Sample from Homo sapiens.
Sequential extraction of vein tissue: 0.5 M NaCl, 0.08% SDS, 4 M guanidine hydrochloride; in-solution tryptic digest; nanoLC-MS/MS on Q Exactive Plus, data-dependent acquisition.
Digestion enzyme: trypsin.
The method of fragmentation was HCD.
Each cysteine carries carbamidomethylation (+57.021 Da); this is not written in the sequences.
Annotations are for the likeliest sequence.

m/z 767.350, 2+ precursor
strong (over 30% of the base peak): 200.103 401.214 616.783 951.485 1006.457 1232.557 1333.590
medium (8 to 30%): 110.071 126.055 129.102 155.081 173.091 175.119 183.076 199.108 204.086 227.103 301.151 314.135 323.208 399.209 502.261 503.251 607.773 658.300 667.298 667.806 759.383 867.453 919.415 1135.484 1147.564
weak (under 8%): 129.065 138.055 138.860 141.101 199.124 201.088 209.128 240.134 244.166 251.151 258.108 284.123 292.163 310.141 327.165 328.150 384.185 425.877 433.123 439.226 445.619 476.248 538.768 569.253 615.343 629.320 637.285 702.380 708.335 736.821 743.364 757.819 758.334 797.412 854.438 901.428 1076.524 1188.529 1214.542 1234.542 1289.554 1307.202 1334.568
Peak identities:
y1 +R: 175.119
y3 +PE: 401.214
y4 +T: 502.261
y5 +L: 615.343
y6 +S: 702.380
y8 +CG: 919.415
y9 +S: 1006.457
y10 +E: 1135.484
y11 +P: 1232.557
y11++: 616.783
y12 +T: 1333.590
y12++: 667.298
b2 +AQ: 200.103
b3 +T: 301.151
y3-NH3: 384.185
y8-H2O: 901.428
y11-H2O: 1214.542
y11-H2O++: 607.773
y12-H2O++: 658.300
b2-NH3: 183.076
b3-NH3: 284.123
precursor-NH3++: 758.334
TP internal: 199.108
PE internal: 227.103
TPE-H2O internal: 310.141
PES internal: 314.135
QTP internal: 327.165
TPE internal: 328.150
Interpretation: AQTPESCGSLTPER as its M+1 isotope, 90%
Molecular formula: C61H101N19O25S | Calculated monoisotopic mass: 1531.6937 Da | Explained intensity: 60% | Protein match: Filamin A-interacting protein 1-like (FILIP1L, Q4L180) | Protein positions: 984-997 | Order not fixed by the main ion series: A1-Q2, C7-G8, P12-E13